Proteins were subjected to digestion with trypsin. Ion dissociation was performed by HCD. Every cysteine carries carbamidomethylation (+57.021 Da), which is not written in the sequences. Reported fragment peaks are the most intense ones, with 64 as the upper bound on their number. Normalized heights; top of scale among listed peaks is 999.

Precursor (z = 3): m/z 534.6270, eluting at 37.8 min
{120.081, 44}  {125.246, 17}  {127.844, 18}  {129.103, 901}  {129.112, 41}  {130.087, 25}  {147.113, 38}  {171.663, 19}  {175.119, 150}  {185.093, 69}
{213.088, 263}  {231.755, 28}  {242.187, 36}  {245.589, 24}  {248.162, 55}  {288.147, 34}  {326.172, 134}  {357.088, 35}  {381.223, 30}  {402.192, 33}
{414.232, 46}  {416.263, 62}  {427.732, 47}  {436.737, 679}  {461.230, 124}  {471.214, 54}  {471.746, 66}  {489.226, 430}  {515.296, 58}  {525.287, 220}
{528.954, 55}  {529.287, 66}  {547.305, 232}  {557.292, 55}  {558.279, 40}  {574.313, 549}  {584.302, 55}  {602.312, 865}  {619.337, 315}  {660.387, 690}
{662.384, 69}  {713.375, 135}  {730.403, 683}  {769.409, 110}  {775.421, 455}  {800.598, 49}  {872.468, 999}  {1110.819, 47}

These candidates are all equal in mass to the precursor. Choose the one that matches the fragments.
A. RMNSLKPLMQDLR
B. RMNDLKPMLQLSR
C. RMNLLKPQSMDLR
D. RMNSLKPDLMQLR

D; RMNSLKPDLMQLR. Matched ions (b and y): 10 for A, 3 for B, 3 for C and 14 for D.

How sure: 0.99
Assigned peaks: 129.112 a1+, 175.119 y1+, 185.093 int(PD-CO), 213.088 int(PD), 242.187 int(LK), 288.147 b2+, 326.172 int(PDL), 402.192 b3+, 414.232 b7++, 416.263 y3+, 427.732 y7-H2O++, 436.737 y7++, 461.230 a4+, 471.214 b4-H2O+, 471.746 b8++, 489.226 b4+, 528.954 p-NH3+++, 529.287 p-NH3+++ isotope, 547.305 y4+, 574.313 a5+, 584.302 b5-H2O+, 602.312 b5+, 660.387 y5+, 713.375 b6-NH3+, 730.403 b6+, 775.421 y6+, 872.468 y7+